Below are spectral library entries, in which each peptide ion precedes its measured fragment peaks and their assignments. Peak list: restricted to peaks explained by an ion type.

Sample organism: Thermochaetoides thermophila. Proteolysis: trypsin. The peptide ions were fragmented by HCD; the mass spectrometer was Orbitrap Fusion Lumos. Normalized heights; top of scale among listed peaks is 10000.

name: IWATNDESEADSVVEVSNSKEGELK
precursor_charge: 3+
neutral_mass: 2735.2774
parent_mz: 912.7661
m_z: [300.170, 272.175, 991.505, 1318.683, 1219.063, 1090.573, 1184.045, 1133.520, 1504.785, 371.208, 954.466, 904.471, 260.196, 1619.809, 1183.548, 1417.749, 953.964, 1018.485, 446.260, 575.303, 790.430, 1690.848, 703.396, 1210.556, 1075.998, 846.427, 1202.592, 229.118, 810.404, 1133.025, 230.128, 258.124, 359.120, 910.951, 557.293, 331.125, 974.480, 973.494, 845.928, 402.161, 1201.613, 217.081, 1300.669, 910.450, 1819.897, 659.844, 545.789, 216.097, 454.244, 887.450, 1906.921, 752.891, 1009.479, 1175.039, 610.311, 472.256, 202.082, 245.076, 460.169, 199.072, 230.077, 1073.539]
i: [10000, 8530, 8389, 7759, 5107, 4187, 3811, 2389, 2377, 2367, 2351, 2292, 2285, 2255, 1902, 1635, 1632, 1622, 1533, 1373, 1371, 1350, 1237, 1210, 1185, 1184, 1124, 1058, 1041, 961, 948, 945, 894, 862, 814, 749, 721, 708, 695, 693, 679, 658, 646, 645, 607, 604, 586, 581, 547, 517, 494, 490, 481, 480, 473, 472, 457, 442, 424, 422, 409, 398]
label: ["b2", "a2", "y9", "y12", "y23(2+)", "y10", "y22(2+) 13C", "y21(2+) 13C", "y14", "b3", "y18(2+) 13C", "y8", "y2", "y15", "y22(2+)", "y13", "y18(2+)", "y19(2+)", "y4", "y5", "y7", "y16", "y6", "y23-17(2+)", "y20(2+)", "y16(2+) 13C", "y11-17", "internal VE", "y15(2+)", "y21(2+)", "internal WA-28", "internal WA", "internal NDE", "y17(2+) 13C", "y5-18", "internal TND", "y9-17", "y9-18", "y16(2+)", "internal ATND", "y11-18", "internal ES", "y12-18", "y17(2+)", "y17", "y12(2+)", "y10(2+)", "internal TN", "b4-18", "y8-17", "y18", "y14(2+)", "y19-18(2+)", "y22-17(2+)", "y11(2+)", "b4", "internal SN", "internal DE", "internal TNDE", "internal ES-18", "internal ND", "y10-17"]
Estimated probability: 99%